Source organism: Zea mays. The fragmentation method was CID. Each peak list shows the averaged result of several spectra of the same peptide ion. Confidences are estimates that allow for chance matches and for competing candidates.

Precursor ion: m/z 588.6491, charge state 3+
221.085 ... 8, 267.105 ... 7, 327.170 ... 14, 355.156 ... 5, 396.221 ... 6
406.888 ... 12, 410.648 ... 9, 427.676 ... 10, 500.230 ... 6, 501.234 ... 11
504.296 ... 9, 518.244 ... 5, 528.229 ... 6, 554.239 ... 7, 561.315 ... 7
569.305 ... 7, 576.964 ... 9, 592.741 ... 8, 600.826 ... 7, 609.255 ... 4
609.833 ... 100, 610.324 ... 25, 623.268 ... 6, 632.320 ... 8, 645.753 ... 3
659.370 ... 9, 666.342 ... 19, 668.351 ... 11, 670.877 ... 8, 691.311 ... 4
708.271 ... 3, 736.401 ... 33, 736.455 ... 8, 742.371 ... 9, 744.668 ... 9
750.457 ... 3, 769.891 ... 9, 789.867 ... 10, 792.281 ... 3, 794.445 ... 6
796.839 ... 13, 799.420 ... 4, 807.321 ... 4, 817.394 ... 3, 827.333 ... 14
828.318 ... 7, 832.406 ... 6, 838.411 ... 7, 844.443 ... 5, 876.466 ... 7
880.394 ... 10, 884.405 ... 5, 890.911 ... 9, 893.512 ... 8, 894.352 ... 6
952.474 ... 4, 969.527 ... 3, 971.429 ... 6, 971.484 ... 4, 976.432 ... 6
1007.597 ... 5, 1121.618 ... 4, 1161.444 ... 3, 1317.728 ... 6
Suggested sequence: EYGPVPDLVKPPEAPR, probability 0.99
Monoisotopic mass: 1762.9254 Da; Explained intensity: 42%; Order not fixed by the main ion series: E1-Y2, G3-P4, D7-L8, P12-R16
Ions assigned: 528.229 -> b5-H2O | 561.315 -> y10 2+ | 569.305 -> y5 | 600.826 -> y11-H2O 2+ | 609.833 -> y11 2+ | 610.324 -> y11 2+ 13C | 659.370 -> y12 2+ | 666.342 -> y6 | 736.401 -> y14 2+ | 794.445 -> y7 | 876.466 -> y8-NH3 | 893.512 -> y8 | 952.474 -> b9-H2O | 1121.618 -> y10 | 1317.728 -> y12